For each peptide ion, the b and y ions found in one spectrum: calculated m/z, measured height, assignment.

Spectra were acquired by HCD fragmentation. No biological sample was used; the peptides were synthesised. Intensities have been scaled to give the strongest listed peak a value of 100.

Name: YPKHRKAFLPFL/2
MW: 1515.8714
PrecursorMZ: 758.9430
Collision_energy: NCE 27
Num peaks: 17
261.123 8 b2
279.170 12 y2
376.223 100 y3
389.218 8 b3
489.307 10 y4
571.335 41 b9++
619.861 30 b10++
628.885 25 y10++
677.411 32 y11++
693.396 52 b11++
835.508 5 y7
881.510 6 b7
991.609 6 y8
1028.579 12 b8
1128.668 19 y9
1141.663 86 b9
1256.763 5 y10

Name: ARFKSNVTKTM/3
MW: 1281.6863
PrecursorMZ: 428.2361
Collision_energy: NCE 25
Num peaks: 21
150.058 48 y1
228.146 6 b2
251.106 25 y2
252.158 2 b4++
295.674 11 b5++
352.696 8 b6++
375.214 5 b3
379.201 10 y3
402.230 7 b7++
452.754 11 b8++
480.249 49 y4
503.309 27 b4
516.801 100 b9++
528.281 7 y9++
567.325 73 b10++
579.317 20 y5
590.341 10 b5
693.360 5 y6
704.384 8 b6
803.452 6 b7
904.500 12 b8

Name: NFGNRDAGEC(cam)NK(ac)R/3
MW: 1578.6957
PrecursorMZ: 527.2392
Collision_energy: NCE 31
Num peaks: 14
175.119 3 y1
262.119 4 b2
310.153 4 y4++
345.224 3 y2
459.267 9 y3
574.267 2 y9++
619.298 17 y4
631.289 8 y10++
659.799 100 y11++
733.334 17 y12++
748.341 3 y5
805.362 4 y6
876.399 2 y7
991.426 2 y8

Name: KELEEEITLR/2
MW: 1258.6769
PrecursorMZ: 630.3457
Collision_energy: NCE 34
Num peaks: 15
175.119 54 y1
258.145 17 b2
288.203 12 y2
371.229 15 b3
389.251 15 y3
500.271 3 b4
502.335 24 y4
629.314 2 b5
631.377 32 y5
758.357 3 b6
760.420 49 y6
871.441 10 b7
889.463 59 y7
1002.547 100 y8
1131.589 69 y9

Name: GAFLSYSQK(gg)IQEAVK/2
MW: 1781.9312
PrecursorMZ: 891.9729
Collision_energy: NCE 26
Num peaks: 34
147.113 22 y1
246.181 17 y2
276.134 80 b3
317.218 26 y3
389.218 28 b4
446.261 26 y4
476.250 26 b5
572.820 8 y9++
574.320 45 y5
639.314 11 b6
654.351 18 y10++
669.346 3 b11++
687.404 38 y6
697.867 44 y11++
726.346 8 b7
733.867 6 b12++
754.409 45 y12++
769.386 11 b13++
818.920 10 b14++
827.944 38 y13++
854.404 5 b8
863.462 15 y14++
929.541 36 y7
1057.600 32 y8
1096.542 19 b9
1144.632 100 y9
1209.626 22 b10
1307.695 60 y10
1337.685 13 b11
1394.727 89 y11
1466.727 9 b12
1507.812 9 y12
1537.765 6 b13
1636.833 8 b14

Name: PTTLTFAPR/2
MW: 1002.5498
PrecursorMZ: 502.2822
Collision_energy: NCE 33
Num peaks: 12
175.119 9 y1
199.108 30 b2
272.172 9 y2
300.155 16 b3
343.209 13 y3
413.239 3 b4
490.277 33 y4
514.287 1 b5
591.325 72 y5
704.409 42 y6
805.457 100 y7
906.504 64 y8

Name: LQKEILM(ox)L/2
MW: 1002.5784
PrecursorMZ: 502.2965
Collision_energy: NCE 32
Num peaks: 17
132.102 27 y1
242.150 76 b2
279.137 100 y2
306.689 4 b5++
363.231 8 b6++
370.245 10 b3
392.221 27 y3
436.749 12 b7++
445.754 3 y7++
499.287 49 b4
505.305 5 y4
612.372 52 b5
634.348 2 y5
725.456 43 b6
762.443 69 y6
872.491 17 b7
890.502 24 y7

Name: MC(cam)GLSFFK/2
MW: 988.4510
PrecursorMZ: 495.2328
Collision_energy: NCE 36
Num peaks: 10
147.113 44 y1
292.078 21 b2
294.181 88 y2
349.100 13 b3
429.713 3 y7++
441.250 44 y3
528.282 61 y4
641.366 13 y5
698.387 100 y6
858.418 75 y7

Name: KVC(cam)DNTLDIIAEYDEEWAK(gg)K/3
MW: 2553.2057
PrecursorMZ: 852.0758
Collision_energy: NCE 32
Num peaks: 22
147.113 14 y1
388.201 4 b3
389.251 26 y2
460.288 30 y3
473.719 18 b8++
503.228 6 b4
530.261 10 b9++
586.803 5 b10++
646.367 25 y4
718.319 13 b6
775.410 18 y5
831.403 10 b7
904.452 18 y6
946.430 100 b8
1019.479 35 y7
1059.514 78 b9
1172.598 14 b10
1182.543 34 y8
1311.585 25 y9
1372.678 7 b12
1382.622 29 y10
1495.706 9 y11

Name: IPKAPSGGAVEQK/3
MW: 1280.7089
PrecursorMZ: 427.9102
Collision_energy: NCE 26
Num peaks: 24
147.113 3 y1
211.144 2 b2
252.145 3 y4++
275.171 7 y2
287.663 1 y5++
404.214 7 y3
410.276 2 b4
436.727 6 y9++
472.246 4 y10++
503.282 12 y4
504.280 3 b11++
536.293 14 y11++
574.320 4 y5
584.820 100 y12++
594.361 1 b6
631.341 5 y6
651.382 1 b7
688.362 8 y7
708.404 2 b8
775.394 5 y8
779.441 3 b9
872.447 38 y9
943.484 26 y10
1071.579 1 y11

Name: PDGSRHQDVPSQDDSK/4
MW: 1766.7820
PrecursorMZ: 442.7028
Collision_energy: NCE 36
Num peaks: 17
147.113 9 y1
213.087 8 b2
234.145 37 y2
298.467 26 b8+++
325.654 6 b6++
349.172 10 y3
388.675 4 y7++
389.683 8 b7++
447.197 100 b8++
464.199 14 y4
496.731 19 b9++
592.257 5 y5
650.300 3 b6
679.289 13 y6
776.342 7 y7
893.386 8 b8
992.454 3 b9

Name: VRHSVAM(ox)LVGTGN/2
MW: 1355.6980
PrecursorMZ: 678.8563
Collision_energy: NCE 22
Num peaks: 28
133.061 14 y1
190.082 22 y2
256.177 10 b2
291.130 19 y3
348.151 78 y4
393.236 7 b3
399.208 8 b7++
447.220 25 y5
455.750 36 b8++
480.268 5 b4
505.284 46 b9++
533.795 27 b10++
560.304 14 y6
579.336 27 b5
584.319 83 b11++
612.830 63 b12++
629.322 5 y12++
650.373 14 b6
707.339 5 y7
778.376 12 y8
797.409 15 b7
877.445 2 y9
910.493 25 b8
964.477 2 y10
1009.561 100 b9
1066.583 19 b10
1101.536 7 y11
1167.630 7 b11